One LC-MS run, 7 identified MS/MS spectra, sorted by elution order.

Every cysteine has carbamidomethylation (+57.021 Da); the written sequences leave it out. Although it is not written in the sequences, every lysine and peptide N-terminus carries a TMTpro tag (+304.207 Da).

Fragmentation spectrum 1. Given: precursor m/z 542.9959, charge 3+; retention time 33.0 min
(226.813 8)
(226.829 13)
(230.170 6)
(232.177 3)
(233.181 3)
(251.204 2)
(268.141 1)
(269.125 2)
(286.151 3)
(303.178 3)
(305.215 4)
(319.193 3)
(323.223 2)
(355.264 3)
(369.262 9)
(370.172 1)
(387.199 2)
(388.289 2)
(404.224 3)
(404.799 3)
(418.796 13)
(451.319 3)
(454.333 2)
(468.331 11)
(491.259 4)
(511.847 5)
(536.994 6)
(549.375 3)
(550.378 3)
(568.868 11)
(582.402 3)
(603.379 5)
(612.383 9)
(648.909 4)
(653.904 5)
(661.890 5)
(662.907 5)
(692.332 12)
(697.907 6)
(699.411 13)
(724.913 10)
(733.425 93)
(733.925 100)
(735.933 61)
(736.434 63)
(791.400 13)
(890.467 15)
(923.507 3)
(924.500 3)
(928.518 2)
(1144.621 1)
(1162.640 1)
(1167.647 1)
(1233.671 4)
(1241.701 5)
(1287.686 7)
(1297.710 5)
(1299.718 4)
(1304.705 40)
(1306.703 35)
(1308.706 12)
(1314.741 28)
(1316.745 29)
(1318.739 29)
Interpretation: KVVSNSTQR (99%)
Molecular formula: C57[13C]14H125N17[15N]4O21; Monoisotopic mass: 1625.9710 Da; Protein: Cyclic nucleotide-binding domain-containing protein (Bd3374, Q6MI06); Species: Bdellovibrio bacteriovorus; Residues the ladder does not order: Q8-R9
Interpreted peaks: 286.151 = y2-NH3, 303.178 = y2, 305.215 = cleaved tag, 369.262 = b1++, 387.199 = y3-NH3, 404.224 = y3, 418.796 = b2++, 468.331 = b3++, 491.259 = y4, 511.847 = b4++, 536.994 = prec-H2O+++, 568.868 = b5++, 603.379 = b6-H2O++, 612.383 = b6++, 653.904 = b7-H2O++, 662.907 = b7++, 692.332 = y6, 791.400 = y7, 890.467 = y8

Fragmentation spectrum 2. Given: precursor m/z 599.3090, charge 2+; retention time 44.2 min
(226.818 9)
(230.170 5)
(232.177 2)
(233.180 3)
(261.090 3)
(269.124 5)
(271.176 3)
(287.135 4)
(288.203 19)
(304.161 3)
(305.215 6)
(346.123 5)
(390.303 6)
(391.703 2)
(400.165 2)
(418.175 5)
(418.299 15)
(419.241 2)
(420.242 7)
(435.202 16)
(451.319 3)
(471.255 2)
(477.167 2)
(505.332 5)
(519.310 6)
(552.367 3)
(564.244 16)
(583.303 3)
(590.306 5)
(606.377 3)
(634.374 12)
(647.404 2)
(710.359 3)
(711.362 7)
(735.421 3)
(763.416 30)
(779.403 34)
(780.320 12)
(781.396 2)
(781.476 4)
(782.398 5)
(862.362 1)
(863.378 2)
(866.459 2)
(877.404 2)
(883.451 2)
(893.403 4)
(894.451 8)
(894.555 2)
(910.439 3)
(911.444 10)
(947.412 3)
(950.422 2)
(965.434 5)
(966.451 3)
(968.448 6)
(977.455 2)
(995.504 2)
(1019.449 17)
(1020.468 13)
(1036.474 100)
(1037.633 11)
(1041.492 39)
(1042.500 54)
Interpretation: ISEEMER (99%)
Molecular formula: C43[13C]7H85N11[15N]2O18S; Monoisotopic mass: 1196.6032 Da; Protein: Phosphoglucosamine mutase (glmM, Q6MLS4); Species: Bdellovibrio bacteriovorus; Residues the ladder does not order: E6-R7
Interpreted peaks: 287.135 = y2-NH3, 304.161 = y2, 305.215 = cleaved tag, 346.123 = int SEE, 390.303 = a1, 418.175 = y3-NH3, 418.299 = b1, 435.202 = y3, 477.167 = int SEEM, 505.332 = b2, 564.244 = y4, 590.306 = prec-H2O++, 606.377 = a3, 634.374 = b3, 735.421 = a4, 763.416 = b4, 780.320 = y6, 866.459 = a5, 894.451 = b5
Probably mixed in: DYQAELR, 2+, precursor 599.82. Ions: 288.203 = y2, 583.303 = b2, 711.362 = b3, 779.403 = y6, 782.398 = b4, 911.444 = b5

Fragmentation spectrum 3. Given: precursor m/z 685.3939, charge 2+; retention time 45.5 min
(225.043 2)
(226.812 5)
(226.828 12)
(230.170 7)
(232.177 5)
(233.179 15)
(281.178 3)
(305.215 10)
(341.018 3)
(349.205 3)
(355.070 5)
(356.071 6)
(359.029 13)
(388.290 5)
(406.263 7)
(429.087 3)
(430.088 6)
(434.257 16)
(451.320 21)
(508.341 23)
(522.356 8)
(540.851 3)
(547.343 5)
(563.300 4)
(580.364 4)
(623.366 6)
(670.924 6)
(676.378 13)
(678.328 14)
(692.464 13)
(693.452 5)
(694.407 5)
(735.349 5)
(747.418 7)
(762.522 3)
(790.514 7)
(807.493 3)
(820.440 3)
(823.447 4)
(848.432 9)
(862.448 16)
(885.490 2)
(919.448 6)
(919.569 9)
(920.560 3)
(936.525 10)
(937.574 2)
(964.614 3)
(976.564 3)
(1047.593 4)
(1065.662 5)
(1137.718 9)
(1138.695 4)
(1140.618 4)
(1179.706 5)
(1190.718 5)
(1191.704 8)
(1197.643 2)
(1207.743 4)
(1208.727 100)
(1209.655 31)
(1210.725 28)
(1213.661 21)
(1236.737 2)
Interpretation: EEDGLAK (99%)
Molecular formula: C47[13C]14H102N10[15N]4O20; Monoisotopic mass: 1368.7746 Da; Protein: Pantothenate synthetase (panC, Q6MHI2); Species: Bdellovibrio bacteriovorus; Residues the ladder does not order: none
Interpreted peaks: 305.215 = cleaved tag, 406.263 = a1, 434.257 = b1, 451.320 = y1, 522.356 = y2, 563.300 = b2, 678.328 = b3, 692.464 = y4, 735.349 = b4, 807.493 = y5, 820.440 = a5, 848.432 = b5, 936.525 = y6

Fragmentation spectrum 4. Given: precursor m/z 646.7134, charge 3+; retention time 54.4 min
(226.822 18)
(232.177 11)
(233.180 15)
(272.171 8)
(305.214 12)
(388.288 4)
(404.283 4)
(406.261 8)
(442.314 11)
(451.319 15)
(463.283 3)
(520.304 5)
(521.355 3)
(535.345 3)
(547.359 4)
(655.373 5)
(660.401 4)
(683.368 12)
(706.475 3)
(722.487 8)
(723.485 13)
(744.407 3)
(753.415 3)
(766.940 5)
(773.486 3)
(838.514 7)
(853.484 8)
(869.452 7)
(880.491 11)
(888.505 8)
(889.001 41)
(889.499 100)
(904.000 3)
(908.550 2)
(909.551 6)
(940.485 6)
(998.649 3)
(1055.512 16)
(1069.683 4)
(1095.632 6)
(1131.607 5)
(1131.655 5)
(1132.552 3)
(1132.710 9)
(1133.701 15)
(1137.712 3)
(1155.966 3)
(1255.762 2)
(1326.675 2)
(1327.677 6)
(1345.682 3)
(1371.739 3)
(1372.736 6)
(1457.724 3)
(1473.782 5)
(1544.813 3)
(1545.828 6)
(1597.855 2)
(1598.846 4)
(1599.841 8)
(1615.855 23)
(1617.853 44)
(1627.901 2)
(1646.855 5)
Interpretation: TGGYWADKK (99%)
Molecular formula: C71[13C]21H143N15[15N]6O23; Monoisotopic mass: 1937.1192 Da; Protein: Uncharacterized protein (Bd2922, Q6MJ61); Species: Bdellovibrio bacteriovorus; Residues the ladder does not order: none
Interpreted peaks: 305.214 = cleaved tag, 406.261 = b1, 442.314 = y2++, 451.319 = y1, 463.283 = b2, 520.304 = b3, 535.345 = y4++, 655.373 = a4, 683.368 = b4, 744.407 = b8++, 766.940 = y8++, 869.452 = b5, 940.485 = b6, 998.649 = y3, 1055.512 = b7, 1069.683 = y4, 1255.762 = y5

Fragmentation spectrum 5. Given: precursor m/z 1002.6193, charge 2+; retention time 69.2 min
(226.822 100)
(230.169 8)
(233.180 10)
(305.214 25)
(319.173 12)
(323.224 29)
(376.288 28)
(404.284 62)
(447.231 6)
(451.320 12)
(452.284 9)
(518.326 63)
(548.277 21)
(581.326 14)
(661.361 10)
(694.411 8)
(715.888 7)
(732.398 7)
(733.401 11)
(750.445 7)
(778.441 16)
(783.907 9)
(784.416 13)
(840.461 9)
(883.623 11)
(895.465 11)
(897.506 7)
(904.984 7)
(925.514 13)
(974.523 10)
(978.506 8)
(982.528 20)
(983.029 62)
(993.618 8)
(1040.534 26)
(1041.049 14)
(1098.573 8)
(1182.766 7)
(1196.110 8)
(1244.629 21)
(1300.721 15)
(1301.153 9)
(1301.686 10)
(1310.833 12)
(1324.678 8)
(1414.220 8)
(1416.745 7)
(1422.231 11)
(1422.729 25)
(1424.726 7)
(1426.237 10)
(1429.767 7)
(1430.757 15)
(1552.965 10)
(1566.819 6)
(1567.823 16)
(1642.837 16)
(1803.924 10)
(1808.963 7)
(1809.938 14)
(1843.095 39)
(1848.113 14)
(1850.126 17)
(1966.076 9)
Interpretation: FELGAGIEKK (90%)
Molecular formula: C74[13C]21H157N15[15N]6O24; Monoisotopic mass: 2003.2237 Da; Protein: Elongation factor Ts (tsf, P61331); Species: Bdellovibrio bacteriovorus; Residues the ladder does not order: G4-A5, G6-E8
Interpreted peaks: 305.214 = cleaved tag, 451.320 = y1, 452.284 = b1, 581.326 = b2, 694.411 = b3, 883.623 = y2, 993.618 = prec-H2O++, 1182.766 = y5, 1310.833 = y7, 1552.965 = y9

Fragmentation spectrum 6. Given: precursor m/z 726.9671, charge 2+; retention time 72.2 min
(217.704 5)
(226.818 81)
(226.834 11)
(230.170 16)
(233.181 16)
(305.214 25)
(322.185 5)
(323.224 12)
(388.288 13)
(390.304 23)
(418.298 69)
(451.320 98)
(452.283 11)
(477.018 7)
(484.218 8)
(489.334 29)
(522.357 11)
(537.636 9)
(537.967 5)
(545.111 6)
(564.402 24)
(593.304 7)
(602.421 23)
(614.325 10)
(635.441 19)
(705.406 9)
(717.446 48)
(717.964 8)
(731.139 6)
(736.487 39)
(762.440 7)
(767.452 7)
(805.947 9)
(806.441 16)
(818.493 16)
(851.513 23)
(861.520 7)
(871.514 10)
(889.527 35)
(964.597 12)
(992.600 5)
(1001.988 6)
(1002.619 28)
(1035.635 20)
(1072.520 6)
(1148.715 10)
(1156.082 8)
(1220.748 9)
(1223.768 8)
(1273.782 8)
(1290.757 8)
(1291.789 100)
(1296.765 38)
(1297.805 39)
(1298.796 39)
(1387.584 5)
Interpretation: LALDTAIK (99%)
Molecular formula: C54[13C]14H119N11[15N]4O18; Monoisotopic mass: 1451.9209 Da; Protein: Methionine aminopeptidase (map, Q6MQ36); Species: Bdellovibrio bacteriovorus; Residues the ladder does not order: none
Interpreted peaks: 305.214 = cleaved tag, 390.304 = a1, 418.298 = b1, 451.320 = y1, 489.334 = b2, 564.402 = y2, 602.421 = b3, 635.441 = y3, 717.446 = b4, 717.964 = prec-H2O++, 736.487 = y4, 818.493 = b5, 851.513 = y5, 871.514 = b6-H2O, 889.527 = b6, 964.597 = y6, 1002.619 = b7, 1035.635 = y7

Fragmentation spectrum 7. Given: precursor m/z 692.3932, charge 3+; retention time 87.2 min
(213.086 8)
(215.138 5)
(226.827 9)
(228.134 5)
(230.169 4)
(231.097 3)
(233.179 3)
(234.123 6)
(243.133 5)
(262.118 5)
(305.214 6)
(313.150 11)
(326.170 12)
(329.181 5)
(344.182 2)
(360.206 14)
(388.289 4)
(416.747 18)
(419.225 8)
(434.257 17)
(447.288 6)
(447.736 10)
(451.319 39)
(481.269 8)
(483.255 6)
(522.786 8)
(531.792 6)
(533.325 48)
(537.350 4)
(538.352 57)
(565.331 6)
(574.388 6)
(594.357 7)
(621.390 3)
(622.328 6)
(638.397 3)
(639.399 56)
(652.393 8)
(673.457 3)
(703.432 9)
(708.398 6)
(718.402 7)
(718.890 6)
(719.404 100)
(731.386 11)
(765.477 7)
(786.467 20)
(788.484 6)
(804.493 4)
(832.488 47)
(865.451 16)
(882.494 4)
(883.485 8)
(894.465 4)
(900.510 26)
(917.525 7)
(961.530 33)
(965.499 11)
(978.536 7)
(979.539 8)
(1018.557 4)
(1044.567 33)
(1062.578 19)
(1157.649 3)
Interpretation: EVWLETINFTSK (99%)
Molecular formula: C84[13C]14H153N17[15N]4O27; Monoisotopic mass: 2074.1596 Da; Protein: DUF4286 domain-containing protein (Bd0698, Q6MPZ0); Species: Bdellovibrio bacteriovorus; Residues the ladder does not order: none
Interpreted peaks: 213.086 = int ET-H2O, 215.138 = int TI, 228.134 = int IN, 231.097 = int ET, 234.123 = int NF-CO, 243.133 = int LE, 262.118 = int NF, 305.214 = cleaved tag, 326.170 = int LET-H2O, 329.181 = int TIN, 344.182 = int LET, 434.257 = b1, 451.319 = y1, 533.325 = b2, 538.352 = y2, 621.390 = y3-H2O, 639.399 = y3, 719.404 = b3, 786.467 = y4, 804.493 = a4, 832.488 = b4, 882.494 = y5-H2O, 883.485 = y5-NH3, 900.510 = y5, 961.530 = b5, 1044.567 = b6-H2O, 1062.578 = b6, 1157.649 = b7-H2O

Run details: The sample comes from Bdellovibrio bacteriovorus HD100. Conditions of this sample: strain: HD100 and K-12 MG1655; material: cell pellet; genotype: wild type; medium: Ca/HEPES buffer. enzyme=trypsin. MS/MS acquired on Orbitrap Fusion Lumos.